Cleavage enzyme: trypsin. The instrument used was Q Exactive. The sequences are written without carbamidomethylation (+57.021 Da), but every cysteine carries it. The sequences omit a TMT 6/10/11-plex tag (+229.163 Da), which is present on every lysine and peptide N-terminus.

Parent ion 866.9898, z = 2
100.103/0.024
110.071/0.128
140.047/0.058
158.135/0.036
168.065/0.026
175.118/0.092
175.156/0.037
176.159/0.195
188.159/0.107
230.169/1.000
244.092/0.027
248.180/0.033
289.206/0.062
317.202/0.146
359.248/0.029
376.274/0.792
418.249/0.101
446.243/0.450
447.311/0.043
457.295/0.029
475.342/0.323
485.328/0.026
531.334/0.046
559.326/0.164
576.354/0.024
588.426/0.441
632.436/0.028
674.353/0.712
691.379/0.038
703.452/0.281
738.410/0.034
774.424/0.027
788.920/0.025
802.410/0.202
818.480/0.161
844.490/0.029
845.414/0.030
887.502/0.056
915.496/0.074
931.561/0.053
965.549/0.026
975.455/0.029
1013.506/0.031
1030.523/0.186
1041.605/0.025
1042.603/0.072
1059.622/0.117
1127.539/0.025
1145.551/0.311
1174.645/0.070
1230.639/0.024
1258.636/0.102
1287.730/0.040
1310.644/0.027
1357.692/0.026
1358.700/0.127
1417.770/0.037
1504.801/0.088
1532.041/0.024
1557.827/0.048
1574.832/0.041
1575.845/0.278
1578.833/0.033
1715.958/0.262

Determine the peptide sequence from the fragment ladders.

Precursor: m/z 866.9898; charge: 2+; neutral mass: 1731.965 Da.

Starting from water plus a proton (19.018), the y series reads from the C-terminus:
y1 376.274: +357.256 = K(+229.16)
y2 475.342: +99.068 = V
y3 588.426: +113.084 = L/I
y4 703.452: +115.026 = D
y5 818.480: +115.028 = D
y6 931.561: +113.081 = L/I
y7 1059.622: +128.061 = Q
y8 1174.645: +115.023 = D
y9 1287.730: +113.085 = L/I
The whole peptide (MH+) lies 445.24 above the last y ion, matching tentatively D + T, or E + S, after taking off the terminal +229.16, order unknown

We read the b series from the N-terminus, starting from a proton (1.007):
b1 317.202: +316.195 = S with the terminal +229.16
b2 446.243: +129.041 = E
b3 559.326: +113.083 = L/I
b4 674.353: +115.027 = D
b5 802.410: +128.057 = Q
b6 915.496: +113.086 = L/I
b7 1030.523: +115.027 = D
b8 1145.551: +115.028 = D
b9 1258.636: +113.085 = L/I
b10 1357.692: +99.056 = V
Between the last b ion and the whole peptide (MH+ - H2O): 357.27 = K(+229.16)

The sequence assigned to this spectrum is SELDQLDDIVK, and its computed mass is 1731.966 Da. These steps cannot tell L from I.

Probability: 0.99
Fragment matches: 230.169 -> intact tag, 244.092 -> int DQ, 289.206 -> a(1), 317.202 -> b(1), 359.248 -> y(1)-NH3, 376.274 -> y(1), 418.249 -> a(2), 446.243 -> b(2), 475.342 -> y(2), 531.334 -> a(3), 559.326 -> b(3), 588.426 -> y(3), 674.353 -> b(4), 703.452 -> y(4), 802.410 -> b(5), 818.480 -> y(5), 887.502 -> a(6), 915.496 -> b(6), 931.561 -> y(6), 1030.523 -> b(7), 1041.605 -> y(7)-H2O, 1042.603 -> y(7)-NH3, 1059.622 -> y(7), 1127.539 -> b(8)-H2O, 1145.551 -> b(8), 1174.645 -> y(8), 1230.639 -> a(9), 1258.636 -> b(9), 1287.730 -> y(9), 1357.692 -> b(10)